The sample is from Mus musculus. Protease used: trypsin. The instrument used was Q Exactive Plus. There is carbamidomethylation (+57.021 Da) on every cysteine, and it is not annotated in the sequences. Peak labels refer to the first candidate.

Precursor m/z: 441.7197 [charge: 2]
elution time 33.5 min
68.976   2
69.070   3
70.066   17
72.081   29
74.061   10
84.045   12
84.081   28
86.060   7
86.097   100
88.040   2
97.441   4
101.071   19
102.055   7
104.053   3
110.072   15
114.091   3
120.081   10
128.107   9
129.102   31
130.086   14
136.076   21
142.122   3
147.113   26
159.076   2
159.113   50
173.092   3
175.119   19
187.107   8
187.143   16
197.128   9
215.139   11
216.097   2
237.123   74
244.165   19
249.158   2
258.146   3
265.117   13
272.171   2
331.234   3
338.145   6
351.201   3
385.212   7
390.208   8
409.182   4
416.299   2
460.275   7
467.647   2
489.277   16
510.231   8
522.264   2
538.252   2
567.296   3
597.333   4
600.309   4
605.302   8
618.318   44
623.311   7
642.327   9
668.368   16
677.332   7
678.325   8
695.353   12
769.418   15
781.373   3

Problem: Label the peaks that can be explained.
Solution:
y1 +R	175.119
y3 +TN	390.208
y4 +V	489.277
y5 +E	618.318
y6 +Y	781.373
b2 +TY	265.117
y5-H2O	600.309
a1	74.061
a2	237.123
imm. V	72.081
imm. E-H2O	84.045
imm. E	102.055
imm. Y	136.076

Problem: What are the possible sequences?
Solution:
1) TYEVTNR (99%)
Probable co-eluting peptide: ITAHEALK (2+, m/z 441.76): y1 147.113, b2 215.139, y3 331.234, y4 460.275, y5 597.333, b6 623.311, y6 668.368, y7 769.418